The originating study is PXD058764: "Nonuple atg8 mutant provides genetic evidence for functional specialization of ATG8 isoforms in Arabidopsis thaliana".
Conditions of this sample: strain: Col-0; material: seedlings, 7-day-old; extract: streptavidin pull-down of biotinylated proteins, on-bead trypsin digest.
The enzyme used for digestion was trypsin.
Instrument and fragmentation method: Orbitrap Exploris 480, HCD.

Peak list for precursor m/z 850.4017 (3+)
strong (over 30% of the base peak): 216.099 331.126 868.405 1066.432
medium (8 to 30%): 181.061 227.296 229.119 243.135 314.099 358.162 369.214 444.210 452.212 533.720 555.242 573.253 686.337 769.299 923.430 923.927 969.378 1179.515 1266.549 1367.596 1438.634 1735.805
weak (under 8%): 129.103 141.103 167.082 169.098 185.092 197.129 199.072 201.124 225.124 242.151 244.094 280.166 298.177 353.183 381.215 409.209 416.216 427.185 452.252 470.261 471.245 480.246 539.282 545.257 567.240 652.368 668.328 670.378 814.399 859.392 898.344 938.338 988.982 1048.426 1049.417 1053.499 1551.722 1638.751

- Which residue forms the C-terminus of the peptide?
  Lysine, symbol K.

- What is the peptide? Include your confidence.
  SQDLEIQPSLATSLPAESDDC(mmts)RK - firm

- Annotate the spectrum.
  m/z 129.103: y1-H2O
m/z 141.103: int(PA-CO)
m/z 167.082: int(PS-H2O)
m/z 169.098: int(PA)
m/z 185.092: int(PS)
m/z 199.072: b2-NH3
m/z 201.124: int(SL)
m/z 216.099: b2
m/z 225.124: int(LE-H2O)
m/z 229.119: int(DL)
m/z 242.151: int(IQ)
m/z 243.135: int(LE)
m/z 244.094: int(QD)
m/z 280.166: int(PSL-H2O)
m/z 298.177: int(PSL)
m/z 314.099: b3-NH3
m/z 331.126: b3
m/z 358.162: int(DLE)
m/z 369.214: int(PSLA)
m/z 416.216: a4
m/z 427.185: b4-NH3
m/z 444.210: b4
m/z 452.212: y3
m/z 470.261: int(PSLAT)
m/z 471.245: int(DLEI)
m/z 533.720: y9^2
m/z 545.257: a5
m/z 555.242: b5-H2O
m/z 567.240: y4
m/z 573.253: b5
m/z 668.328: b6-H2O
m/z 686.337: b6
m/z 769.299: y6
m/z 814.399: b7
m/z 859.392: y16-H2O^2
m/z 868.405: y16^2
m/z 898.344: y7
m/z 923.430: y17-H2O^2
m/z 923.927: y17-NH3^2
m/z 969.378: y8
m/z 988.982: y18^2
m/z 1048.426: y9-H2O
m/z 1053.499: y19^2
m/z 1066.432: y9
m/z 1179.515: y10
m/z 1266.549: y11
m/z 1367.596: y12
m/z 1438.634: y13
m/z 1551.722: y14
m/z 1638.751: y15
m/z 1735.805: y16

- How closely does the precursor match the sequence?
  m/z calculated: 850.4001. Resulting error: +1.9 ppm.

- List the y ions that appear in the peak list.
  y3, y4, y6, y7, y8, y9, y10, y11, y12, y13, y14, y15, y16, y18 and y19.